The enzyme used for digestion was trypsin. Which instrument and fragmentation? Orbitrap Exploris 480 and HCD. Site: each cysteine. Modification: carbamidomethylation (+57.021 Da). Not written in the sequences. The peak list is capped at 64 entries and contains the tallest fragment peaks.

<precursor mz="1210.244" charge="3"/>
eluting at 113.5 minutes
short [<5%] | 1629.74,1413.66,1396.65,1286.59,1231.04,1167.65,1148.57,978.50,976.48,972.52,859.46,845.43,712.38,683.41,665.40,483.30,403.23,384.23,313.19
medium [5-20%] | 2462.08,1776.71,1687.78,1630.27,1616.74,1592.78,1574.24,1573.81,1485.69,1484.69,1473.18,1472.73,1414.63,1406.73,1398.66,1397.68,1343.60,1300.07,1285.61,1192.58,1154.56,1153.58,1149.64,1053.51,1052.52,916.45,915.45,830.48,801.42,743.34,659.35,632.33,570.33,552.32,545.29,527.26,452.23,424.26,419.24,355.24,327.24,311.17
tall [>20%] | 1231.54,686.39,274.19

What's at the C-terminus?
It is arginine (R).

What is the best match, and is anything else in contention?
VAAIQSIFISHPTGEMMQAMAEMTHN(+0.98)DPSVEVR
Estimated confidence: firm

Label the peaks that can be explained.
| m/z | ion |
|---|---|
| 274.19 | y2 |
| 313.19 | internal-AIQ |
| 327.24 | a4 |
| 355.24 | b4 |
| 384.23 | internal-AAIQ |
| 403.23 | y3 |
| 483.30 | b5 |
| 527.26 | y9++ |
| 552.32 | b6-H2O |
| 570.33 | b6 |
| 665.40 | b7-H2O |
| 683.41 | b7 |
| 686.39 | y6 |
| 743.34 | y13++ |
| 801.42 | y7 |
| 830.48 | b8 |
| 916.45 | y8 |
| 1053.51 | y9 |
| 1149.64 | b11-H2O |
| 1154.56 | y10 |
| 1167.65 | b11 |
| 1231.54 | y22++ |
| 1285.61 | y11 |
| 1300.07 | y23++ |
| 1343.60 | y24++ |
| 1396.65 | y12-H2O |
| 1414.63 | y12 |
| 1485.69 | y13 |
| 1616.74 | y14 |
| 1687.78 | y15 |
| 2462.08 | y22 |